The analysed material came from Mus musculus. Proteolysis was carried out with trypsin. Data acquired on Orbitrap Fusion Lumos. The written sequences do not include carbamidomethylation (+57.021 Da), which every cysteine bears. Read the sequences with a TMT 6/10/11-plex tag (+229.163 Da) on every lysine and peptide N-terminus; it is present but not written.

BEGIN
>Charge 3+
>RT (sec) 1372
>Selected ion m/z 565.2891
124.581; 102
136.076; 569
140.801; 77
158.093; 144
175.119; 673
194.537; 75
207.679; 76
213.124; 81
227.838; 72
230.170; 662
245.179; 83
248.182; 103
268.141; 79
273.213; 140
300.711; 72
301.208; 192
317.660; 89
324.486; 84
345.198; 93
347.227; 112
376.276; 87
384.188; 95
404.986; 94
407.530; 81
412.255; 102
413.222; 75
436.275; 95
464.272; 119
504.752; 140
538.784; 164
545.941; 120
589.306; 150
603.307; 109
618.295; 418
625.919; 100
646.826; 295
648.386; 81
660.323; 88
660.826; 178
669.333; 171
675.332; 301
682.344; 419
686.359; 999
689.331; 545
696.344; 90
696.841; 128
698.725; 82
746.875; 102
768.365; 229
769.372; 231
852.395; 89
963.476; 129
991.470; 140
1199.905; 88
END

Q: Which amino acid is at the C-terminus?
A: Arginine, written R.

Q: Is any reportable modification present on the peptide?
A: No modifications to list.

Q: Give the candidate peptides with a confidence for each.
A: DGSEAYRPGSAAQR
Reliability: 99%

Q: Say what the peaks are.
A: Y immonium = 136.076, y1-NH3 = 158.093, y1 = 175.119, intact tag = 230.170, b1 = 345.198, PGSAA internal = 384.188, y8-NH3++ = 413.222, b7++ = 504.752, y10++ = 538.784, y6 = 589.306, y11++ = 603.307, b4 = 618.295, y12++ = 646.826, b11++ = 660.826, y7-NH3 = 669.333, y13++ = 675.332, y7 = 686.359, b5 = 689.331, b12++ = 696.344, b12++ 13C = 696.841, b6 = 852.395, b7-NH3 = 991.470